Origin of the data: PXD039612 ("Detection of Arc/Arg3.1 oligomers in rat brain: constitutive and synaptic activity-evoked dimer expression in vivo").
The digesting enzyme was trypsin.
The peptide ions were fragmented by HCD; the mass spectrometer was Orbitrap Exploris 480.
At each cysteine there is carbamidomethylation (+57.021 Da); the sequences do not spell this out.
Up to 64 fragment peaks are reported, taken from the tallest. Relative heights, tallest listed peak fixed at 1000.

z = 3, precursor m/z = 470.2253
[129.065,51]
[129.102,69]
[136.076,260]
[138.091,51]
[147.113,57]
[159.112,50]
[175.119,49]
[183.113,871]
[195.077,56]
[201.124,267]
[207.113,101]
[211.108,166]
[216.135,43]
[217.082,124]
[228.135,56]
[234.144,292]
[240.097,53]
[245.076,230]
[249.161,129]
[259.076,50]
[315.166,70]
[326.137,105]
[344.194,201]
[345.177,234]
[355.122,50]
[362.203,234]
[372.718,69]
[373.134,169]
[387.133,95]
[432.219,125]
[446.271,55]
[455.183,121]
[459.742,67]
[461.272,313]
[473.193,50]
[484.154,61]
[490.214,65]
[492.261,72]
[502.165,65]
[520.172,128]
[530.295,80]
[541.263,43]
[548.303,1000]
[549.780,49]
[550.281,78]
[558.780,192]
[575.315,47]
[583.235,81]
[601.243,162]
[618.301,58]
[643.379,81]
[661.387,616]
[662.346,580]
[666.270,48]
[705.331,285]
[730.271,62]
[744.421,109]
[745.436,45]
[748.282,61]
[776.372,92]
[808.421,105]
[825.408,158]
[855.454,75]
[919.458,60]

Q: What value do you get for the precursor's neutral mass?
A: 1407.654 Da, i.e. (m/z − 1.00728) × 3.

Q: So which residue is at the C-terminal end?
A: K, that is, lysine.

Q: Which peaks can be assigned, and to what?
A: 548.303 y(5)+ | 661.387 y(6)+ | 461.272 y(4)+ | 234.144 y(2)+ | 201.124 a(2)+ | 362.203 y(3)+ | 345.177 y(3)-NH3+ | 245.076 DE internal | 344.194 y(3)-H2O+ | 373.134 DEQ internal | 211.108 b(2)-H2O+ | 601.243 b(5)+ | 520.172 DEQM[Oxidation] internal | 217.082 DE-CO internal | 455.183 b(4)-H2O+ | 744.421 y(7)-CH4SO+ | 808.421 y(7)+ | 326.137 b(3)-H2O+ | 643.379 y(6)-H2O+ | 583.235 b(5)-H2O+ | 530.295 y(5)-H2O+ | 315.166 SVQ internal | 129.102 y(1)-H2O+ | 459.742 y(8)-H2O++ | 730.271 b(6)-H2O+ | 748.282 b(6)+ | 919.458 y(8)-NH3+ | 147.113 y(1)+ | 228.135 VQ internal | 355.122 DEQ-H2O internal | 473.193 b(4)+ | 216.135 y(2)-H2O+

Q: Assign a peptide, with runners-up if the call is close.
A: EVDEQM[Oxidation]LSVQSK
Confidence: 99%
Apparently also in the isolation window: LYSESLAR/2 at m/z 469.75, with 175.119 y(1)+ | 446.271 y(4)+ | 575.315 y(5)+ | 662.346 y(6)+ | 825.408 y(7)+